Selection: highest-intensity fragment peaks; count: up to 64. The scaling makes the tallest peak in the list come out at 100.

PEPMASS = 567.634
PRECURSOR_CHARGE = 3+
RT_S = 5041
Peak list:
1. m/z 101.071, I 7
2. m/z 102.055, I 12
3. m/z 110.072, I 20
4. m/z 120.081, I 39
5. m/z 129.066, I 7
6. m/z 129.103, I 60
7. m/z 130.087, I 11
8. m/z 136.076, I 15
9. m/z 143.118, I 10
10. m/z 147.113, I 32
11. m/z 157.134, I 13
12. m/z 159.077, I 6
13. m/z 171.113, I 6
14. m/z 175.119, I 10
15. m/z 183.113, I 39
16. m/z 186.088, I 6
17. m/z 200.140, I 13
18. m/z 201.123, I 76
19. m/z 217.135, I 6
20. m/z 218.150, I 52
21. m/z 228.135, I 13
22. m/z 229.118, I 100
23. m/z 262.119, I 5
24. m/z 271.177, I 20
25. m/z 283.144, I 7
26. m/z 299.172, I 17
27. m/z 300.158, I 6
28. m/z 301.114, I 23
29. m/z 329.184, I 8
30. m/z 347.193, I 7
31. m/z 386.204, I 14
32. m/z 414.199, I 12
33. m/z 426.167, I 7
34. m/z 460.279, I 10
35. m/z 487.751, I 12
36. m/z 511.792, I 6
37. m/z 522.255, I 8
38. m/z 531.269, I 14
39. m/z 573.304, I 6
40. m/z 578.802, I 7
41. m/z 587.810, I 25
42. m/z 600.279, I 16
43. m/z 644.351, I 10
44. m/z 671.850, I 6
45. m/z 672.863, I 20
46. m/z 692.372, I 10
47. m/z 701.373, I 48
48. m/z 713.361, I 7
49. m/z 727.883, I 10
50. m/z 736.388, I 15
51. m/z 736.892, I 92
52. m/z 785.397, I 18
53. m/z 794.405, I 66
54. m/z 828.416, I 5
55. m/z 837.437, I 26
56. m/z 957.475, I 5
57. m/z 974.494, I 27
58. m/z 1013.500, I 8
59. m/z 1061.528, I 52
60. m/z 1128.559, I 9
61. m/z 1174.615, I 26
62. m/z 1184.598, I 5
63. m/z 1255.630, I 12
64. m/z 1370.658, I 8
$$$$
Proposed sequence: LDAGGILSHTFELEAK, weak, 50%; alternatively LDAGGIISHTFELEAK, weak, 50%
The sequence fits with Ile and with Leu.
Marked peaks under the best match: y1 (147.113), y2 (218.150), y3 (347.193), y4 (460.279), y6 (736.388), y7 (837.437), y8 (974.494), y8++ (487.751), y9 (1061.528), y9++ (531.269), y10 (1174.615), y10++ (587.810), y11++ (644.351), y12++ (672.863), y13++ (701.373), y14++ (736.892), y15++ (794.405), b2 (229.118), b3 (300.158), b5 (414.199), y1-H2O (129.103), y1-NH3 (130.087), y2-H2O (200.140), y3-H2O (329.184), y8-NH3 (957.475), y10-H2O++ (578.802), y13-H2O++ (692.372), y14-H2O++ (727.883), y15-H2O++ (785.397), a2 (201.123), a5 (386.204), int(AG-CO) (101.071), int(AG) (129.066), int(GI-CO) (143.118), int(GI) (171.113), int(AGG) (186.088), int(GGI) (228.135), int(AGGI) (299.172), int(DAGG) (301.114), E immonium (102.055), H immonium (110.072), F immonium (120.081)

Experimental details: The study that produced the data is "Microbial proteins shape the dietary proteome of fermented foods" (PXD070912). Recorded for this sample: material: tempeh; extract: SDS lysate, S-Trap tryptic peptides. Proteins were subjected to digestion with trypsin. Fragmentation was carried out by HCD, with Orbitrap Exploris 480 as the instrument.